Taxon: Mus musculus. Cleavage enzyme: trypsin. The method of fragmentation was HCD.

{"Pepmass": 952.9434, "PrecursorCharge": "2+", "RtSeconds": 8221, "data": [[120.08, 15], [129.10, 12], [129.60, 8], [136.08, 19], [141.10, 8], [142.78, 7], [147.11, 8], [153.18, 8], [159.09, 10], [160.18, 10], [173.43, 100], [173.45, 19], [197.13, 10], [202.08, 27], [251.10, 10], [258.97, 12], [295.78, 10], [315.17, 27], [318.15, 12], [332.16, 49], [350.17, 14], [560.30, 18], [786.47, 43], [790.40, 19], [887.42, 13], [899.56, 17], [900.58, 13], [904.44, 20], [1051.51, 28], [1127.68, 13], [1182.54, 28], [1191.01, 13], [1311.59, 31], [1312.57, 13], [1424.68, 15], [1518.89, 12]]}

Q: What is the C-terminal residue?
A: Lysine [K].

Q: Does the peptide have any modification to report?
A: Modifications to report: none.

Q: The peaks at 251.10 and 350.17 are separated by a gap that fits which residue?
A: The spacing comes out at 99.07. That corresponds to valine (V), residue mass 99.07.

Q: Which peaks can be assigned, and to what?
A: y1 at 147.11, y5 at 560.30, y7 at 790.40, y8 at 904.44, y9 at 1051.51, y10 at 1182.54, y11 at 1311.59, y12 at 1424.68, b2 at 251.10, b3 at 350.17, y1-18 at 129.10, y3-17 at 315.17, y8-17 at 887.42, b3-18 at 332.16, int SVM at 318.15, imm. F at 120.08, imm. Y at 136.08

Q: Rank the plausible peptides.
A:
  YSVMLEMFNTELDNAK (confidence 0.99)